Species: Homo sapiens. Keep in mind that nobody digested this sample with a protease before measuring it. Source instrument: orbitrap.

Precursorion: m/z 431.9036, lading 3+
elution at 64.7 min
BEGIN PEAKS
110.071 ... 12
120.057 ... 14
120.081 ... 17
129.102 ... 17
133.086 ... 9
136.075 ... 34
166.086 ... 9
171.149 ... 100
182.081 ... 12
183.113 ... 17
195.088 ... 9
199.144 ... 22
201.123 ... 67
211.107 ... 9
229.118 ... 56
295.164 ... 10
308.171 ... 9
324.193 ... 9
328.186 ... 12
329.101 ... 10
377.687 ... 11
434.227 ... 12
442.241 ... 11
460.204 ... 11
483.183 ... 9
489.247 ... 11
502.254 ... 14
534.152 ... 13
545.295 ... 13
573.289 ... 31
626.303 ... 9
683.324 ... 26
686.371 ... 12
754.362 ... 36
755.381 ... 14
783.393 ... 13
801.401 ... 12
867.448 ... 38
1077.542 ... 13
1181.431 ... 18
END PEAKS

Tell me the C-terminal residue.
Y, that is, tyrosine.

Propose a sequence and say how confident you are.
VVEVLAGHGHLY
Est. probability: 99%

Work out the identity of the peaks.
110.071 imm(H)
136.075 imm(Y)
171.149 a2
182.081 y1
195.088 int(GH)
199.144 b2
201.123 int(VE-CO)
211.107 int(VE-H2O)
229.118 int(VE)
295.164 y2
308.171 int(GHL)
328.186 b3
377.687 y7^2
434.227 y8^2
489.247 y4
626.303 y5
683.324 y6
754.362 y7
867.448 y8
1077.542 y10-H2O

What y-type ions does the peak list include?
y1, y2, y4, y5, y6, y7 and y8.